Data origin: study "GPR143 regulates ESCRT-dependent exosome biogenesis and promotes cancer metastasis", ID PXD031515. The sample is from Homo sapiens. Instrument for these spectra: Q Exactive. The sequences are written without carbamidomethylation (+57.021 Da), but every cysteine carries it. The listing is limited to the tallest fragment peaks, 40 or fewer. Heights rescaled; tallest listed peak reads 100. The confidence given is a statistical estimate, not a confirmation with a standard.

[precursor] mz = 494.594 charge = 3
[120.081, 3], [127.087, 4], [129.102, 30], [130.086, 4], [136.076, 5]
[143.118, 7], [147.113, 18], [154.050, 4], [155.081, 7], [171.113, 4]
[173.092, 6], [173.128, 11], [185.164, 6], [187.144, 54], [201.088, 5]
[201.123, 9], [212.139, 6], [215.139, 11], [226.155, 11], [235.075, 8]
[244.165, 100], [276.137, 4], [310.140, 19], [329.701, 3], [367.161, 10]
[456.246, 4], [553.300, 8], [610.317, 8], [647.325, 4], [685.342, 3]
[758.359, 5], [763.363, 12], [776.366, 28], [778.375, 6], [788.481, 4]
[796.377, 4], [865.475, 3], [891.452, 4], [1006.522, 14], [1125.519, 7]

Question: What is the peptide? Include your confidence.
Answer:
* LSM[+15.9949]KPLGEGPPDPK (99%)

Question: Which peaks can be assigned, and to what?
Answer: 147.113 y1+ +K | 244.165 y2+ +P | 456.246 y4+ +PD | 553.300 y5+ +P | 610.317 y6+ +G | 796.377 y8+ +GE | 1006.522 y10+ +PL | 201.123 b2+ +LS | 129.102 y1-H2O+ | 130.086 y1-NH3+ | 226.155 y2-H2O+ | 778.375 y8-H2O+ | 891.452 y9-H2O+ | 865.475 b9-CH4SO+ | 173.128 a2+ | 127.087 int(GP-CO) | 143.118 int(LG-CO) | 155.081 int(GP) | 171.113 int(LG) | 235.075 int(SM[+15.9949]) | 276.137 int(M[+15.9949]K) | 310.140 int(PPD) | 367.161 int(GPPD)

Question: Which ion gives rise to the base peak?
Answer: m/z 244.165: y2+, the last 2 residues (PK), charge 1+.